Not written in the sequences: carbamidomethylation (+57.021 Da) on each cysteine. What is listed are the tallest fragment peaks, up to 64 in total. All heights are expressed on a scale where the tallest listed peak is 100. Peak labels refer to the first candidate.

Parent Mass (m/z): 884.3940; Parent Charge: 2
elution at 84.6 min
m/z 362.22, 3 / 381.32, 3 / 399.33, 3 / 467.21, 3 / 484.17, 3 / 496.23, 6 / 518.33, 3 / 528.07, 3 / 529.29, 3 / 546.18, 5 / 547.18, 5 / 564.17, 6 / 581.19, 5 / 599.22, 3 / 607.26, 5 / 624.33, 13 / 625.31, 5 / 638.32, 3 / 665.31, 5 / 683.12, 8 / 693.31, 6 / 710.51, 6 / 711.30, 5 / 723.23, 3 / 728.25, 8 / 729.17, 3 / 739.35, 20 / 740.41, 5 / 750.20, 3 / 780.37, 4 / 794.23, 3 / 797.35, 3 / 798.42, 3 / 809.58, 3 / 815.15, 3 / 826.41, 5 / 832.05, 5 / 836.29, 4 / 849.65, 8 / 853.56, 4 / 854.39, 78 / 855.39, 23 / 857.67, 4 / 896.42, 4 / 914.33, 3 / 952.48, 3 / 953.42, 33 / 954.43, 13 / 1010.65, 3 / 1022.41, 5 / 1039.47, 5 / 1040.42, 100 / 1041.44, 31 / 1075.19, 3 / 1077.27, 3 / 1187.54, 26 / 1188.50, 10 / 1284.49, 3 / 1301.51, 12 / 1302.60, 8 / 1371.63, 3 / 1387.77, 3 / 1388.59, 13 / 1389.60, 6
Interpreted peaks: 1040.42 y9, 854.39 y7, 953.42 y8, 1041.44 y9 isotope, 1187.54 y10, 855.39 y7 isotope, 739.35 y6, 954.43 y8 isotope, 624.33 y5, 1388.59 y12, 1301.51 y11, 1188.50 y10 isotope, 1302.60 y11 isotope, 728.25 b6, 1389.60 y12 isotope, 496.23 y4, 564.17 b5-NH3, 740.41 y6 isotope, 1022.41 y9-H2O, 581.19 b5, 607.26 y5-NH3, 625.31 y5 isotope, 836.29 y7-H2O, 896.42 b8-H2O, 381.32 y3, 797.35 b7-H2O, 1284.49 y11-NH3, 914.33 b8, 729.17 b6 isotope, 467.21 b4, 362.22 b3-H2O, 1371.63 y12-NH3
Candidates:
1. YSESNFSVDDQDLSR(+6)	99%
Molecular formula: C67[13C]6H108N20O31
Calculated monoisotopic mass: 1766.7691 Da
Protein: Brefeldin A-inhibited guanine nucleotide-exchange protein 3 (ARFGEF3, Q5TH69)

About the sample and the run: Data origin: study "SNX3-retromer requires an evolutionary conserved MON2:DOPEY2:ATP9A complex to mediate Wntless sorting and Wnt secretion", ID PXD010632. Sample organism: Homo sapiens. Experimental condition: strain: RPE-1; material: cell lysate; extract: GFP nanotrap immunoprecipitation; silac channels: GFP (light), GFP-SNX3 (medium), GFP-SNX12 (heavy). Enzymatic digestion was performed using trypsin. Fragmentation: CID; instrument: LTQ Orbitrap Velos. Low-resolution MS/MS; allow 0.5 m/z on fragment masses.